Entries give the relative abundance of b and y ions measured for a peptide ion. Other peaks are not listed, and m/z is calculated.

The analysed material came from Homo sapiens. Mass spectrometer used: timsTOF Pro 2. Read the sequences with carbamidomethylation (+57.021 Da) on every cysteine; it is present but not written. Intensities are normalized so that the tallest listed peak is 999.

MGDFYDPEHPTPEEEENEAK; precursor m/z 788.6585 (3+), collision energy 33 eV
304.096,711 b3;
347.193,521 y3;
451.165,698 b4;
461.235,594 y4;
537.733,396 y9(2+);
614.228,973 b5;
636.783,185 y11(2+);
645.758,685 b11(2+);
719.321,237 y6;
729.255,508 b6;
818.360,999 y14(2+);
826.308,478 b7;
848.363,284 y7;
875.874,663 y15(2+);
955.350,801 b8;
957.405,629 y16(2+);
1030.940,504 y17(2+);
1074.459,280 y9;
1088.453,400 y18(2+);
1092.409,418 b9;
1116.964,917 y19(2+);
1272.559,452 y11

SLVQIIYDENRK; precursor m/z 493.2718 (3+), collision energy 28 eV
300.192,559 b3;
303.214,301 y2;
412.698,999 y6(2+);
417.257,419 y3;
469.241,440 y7(2+);
525.783,313 y8(2+);
541.334,370 b5;
546.299,471 y4;
589.812,480 y9(2+);
639.346,373 y10(2+);
661.326,805 y5;
824.390,629 y6;
937.474,507 y7;
1050.558,352 y8;
1178.616,106 y9

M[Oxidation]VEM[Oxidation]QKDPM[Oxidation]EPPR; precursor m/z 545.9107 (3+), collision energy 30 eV
369.224,596 y3;
371.681,950 y6(2+);
493.242,733 y8(2+);
498.267,418 y4;
630.789,650 y10(2+);
695.310,999 y11(2+);
742.355,625 y6;
744.845,374 y12(2+);
857.382,763 y7

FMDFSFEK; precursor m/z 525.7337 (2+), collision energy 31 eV
276.155,228 y2;
394.143,236 b3;
423.224,265 y3;
510.256,335 y4;
628.244,382 b5;
657.324,358 y5;
772.351,999 y6;
903.392,296 y7

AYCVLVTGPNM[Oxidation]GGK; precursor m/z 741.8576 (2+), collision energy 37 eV
395.138,451 b3;
408.191,442 y4;
494.207,512 b4;
522.234,262 y5;
607.291,195 b5;
619.287,609 y6;
676.308,317 y7;
777.356,999 y8;
807.407,326 b7;
864.428,308 b8;
876.424,430 y9;
989.508,311 y10;
1088.577,225 y11;
1222.559,317 b11;
1248.608,490 y12

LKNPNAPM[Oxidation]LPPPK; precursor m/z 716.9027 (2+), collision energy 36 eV
242.186,592 b2;
356.229,912 b3;
438.271,999 y4;
453.282,376 b4;
551.355,546 y5;
638.362,654 b6;
795.443,489 y7;
866.480,520 y8;
995.534,778 b9;
1077.576,540 y10;
1191.619,659 y11